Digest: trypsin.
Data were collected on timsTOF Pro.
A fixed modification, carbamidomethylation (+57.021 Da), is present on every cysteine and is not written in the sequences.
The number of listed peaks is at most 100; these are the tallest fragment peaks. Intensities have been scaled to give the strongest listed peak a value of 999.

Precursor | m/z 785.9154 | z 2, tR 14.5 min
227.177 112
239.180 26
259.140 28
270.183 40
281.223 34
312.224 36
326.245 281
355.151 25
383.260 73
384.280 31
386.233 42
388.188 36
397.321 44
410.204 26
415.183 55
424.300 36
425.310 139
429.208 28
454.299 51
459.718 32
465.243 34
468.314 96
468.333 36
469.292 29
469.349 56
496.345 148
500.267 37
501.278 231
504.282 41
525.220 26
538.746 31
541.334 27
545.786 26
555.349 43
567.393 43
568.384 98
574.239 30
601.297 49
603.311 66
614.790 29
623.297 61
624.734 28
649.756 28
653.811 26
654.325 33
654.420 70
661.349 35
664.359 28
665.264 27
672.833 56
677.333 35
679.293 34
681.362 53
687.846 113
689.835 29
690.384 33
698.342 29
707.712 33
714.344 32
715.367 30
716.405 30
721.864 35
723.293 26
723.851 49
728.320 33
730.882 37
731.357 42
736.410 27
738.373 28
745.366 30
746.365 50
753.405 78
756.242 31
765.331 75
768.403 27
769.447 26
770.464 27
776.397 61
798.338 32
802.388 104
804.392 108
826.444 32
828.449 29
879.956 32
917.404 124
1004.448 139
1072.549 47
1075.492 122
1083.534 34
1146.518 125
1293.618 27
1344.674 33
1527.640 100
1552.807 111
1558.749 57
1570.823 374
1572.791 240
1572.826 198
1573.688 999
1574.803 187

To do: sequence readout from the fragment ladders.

Precursor m/z 785.9154 at 2+ works out to 1569.816 Da neutral mass.

From the C-terminus, the y series, with water plus one proton (19.018) as its origin:
y 501.278: +482.260 = an unassigned stretch
y 745.366: +244.088 = a gap (could be D + E, or M(+15.99) + P, in either order)
y 802.388: +57.022 = G
y 917.404: +115.016 = D
y 1004.448: +87.044 = S
y 1075.492: +71.044 = A
y 1146.518: +71.026 = A
y 1344.674: +198.156 = a gap consistent with V + V
Step from the final y ion to the whole peptide (MH+): 226.15 = a gap consistent with L/I + L/I

b ladder as read from the N-terminus, with a proton (1.007) as the base:
b2 227.177: +226.170 = a gap consistent with L/I + L/I
b3 326.245: +99.068 = V
b4 425.310: +99.065 = V
b5 496.345: +71.035 = A
b6 567.393: +71.048 = A
b7 654.420: +87.027 = S
b8 769.447: +115.027 = D

What the steps support is [gap 226.170]VVAASDG[gap 244.088][gap 482.260]; they leave the rest open.

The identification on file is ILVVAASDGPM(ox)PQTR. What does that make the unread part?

The gap of 226.170 is IL, calculated 226.168.
The gap of 244.088 is PM(ox), calculated 244.088.
The gap of 482.260 is PQTR, calculated 482.260.
Whole peptide: calculated 1569.818 Da, measured 1569.816.

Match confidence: fairly high, 95%
Peak annotations: b2 at 227.177 | y2-17 at 259.140 | VVA internal at 270.183 | b3 at 326.245 | a4 at 397.321 | b4 at 425.310 | b5 at 496.345 | y4 at 501.278 | b6 at 567.393 | y12-17(2+) at 614.790 | y12(2+) at 623.297 | b7 at 654.420 | y13(2+) at 672.833 | y6 at 745.366 | b8 at 769.447 | y7 at 802.388 | y8 at 917.404 | y9 at 1004.448 | y10 at 1075.492 | y11 at 1146.518 | y13 at 1344.674 | parent at 1570.823